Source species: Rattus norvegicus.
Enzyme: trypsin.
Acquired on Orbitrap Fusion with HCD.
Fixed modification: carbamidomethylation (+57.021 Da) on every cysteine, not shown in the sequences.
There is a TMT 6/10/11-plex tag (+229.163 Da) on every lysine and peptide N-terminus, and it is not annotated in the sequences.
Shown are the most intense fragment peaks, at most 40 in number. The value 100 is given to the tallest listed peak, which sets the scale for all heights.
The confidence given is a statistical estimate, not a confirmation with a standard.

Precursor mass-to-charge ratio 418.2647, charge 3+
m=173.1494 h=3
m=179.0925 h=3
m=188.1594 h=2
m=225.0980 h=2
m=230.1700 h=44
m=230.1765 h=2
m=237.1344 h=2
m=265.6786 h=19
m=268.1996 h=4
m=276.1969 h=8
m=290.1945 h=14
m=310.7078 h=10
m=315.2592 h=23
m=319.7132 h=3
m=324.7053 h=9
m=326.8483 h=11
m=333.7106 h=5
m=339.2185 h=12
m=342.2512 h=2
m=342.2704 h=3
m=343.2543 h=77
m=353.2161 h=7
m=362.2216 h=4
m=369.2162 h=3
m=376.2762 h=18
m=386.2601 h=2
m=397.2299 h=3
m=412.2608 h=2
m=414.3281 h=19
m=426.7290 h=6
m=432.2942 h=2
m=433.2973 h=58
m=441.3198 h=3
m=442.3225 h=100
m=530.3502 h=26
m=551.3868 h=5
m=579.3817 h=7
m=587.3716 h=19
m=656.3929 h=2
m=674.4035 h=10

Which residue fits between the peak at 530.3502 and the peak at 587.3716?
It works out to 57.0214, which fits glycine (G) (residue mass 57.0215).

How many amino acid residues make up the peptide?
It has 8 residues.

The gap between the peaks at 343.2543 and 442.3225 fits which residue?
The peaks are 99.0682 apart, matching valine (V) with residue mass 99.0684.

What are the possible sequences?
LVHSGPGK [99%]

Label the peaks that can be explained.
442.3225 [b2], 343.2543 [b1], 433.2973 [y2], 230.1700 [tag ion], 530.3502 [y3], 315.2592 [a1], 265.6786 [y3 2+], 414.3281 [a2], 587.3716 [y4], 376.2762 [y1], 290.1945 [b3 2+], 674.4035 [y5], 324.7053 [b4-H2O 2+], 353.2161 [b5-H2O 2+], 579.3817 [b3], 551.3868 [a3], 333.7106 [b4 2+], 362.2216 [b5 2+], 397.2299 [y6-H2O 2+], 225.0980 [HS internal], 412.2608 [precursor-H2O 3+], 237.1344 [VH internal], 656.3929 [y5-H2O]

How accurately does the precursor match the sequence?
The calculated value is m/z 418.2641, and the resulting error is +1.4 ppm.

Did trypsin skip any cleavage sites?
No, none.

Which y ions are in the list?
y1, y2, y3, y4 and y5.

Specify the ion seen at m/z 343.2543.
What appears at m/z 343.2543 is b1, namely the first residue (L), charge 1+.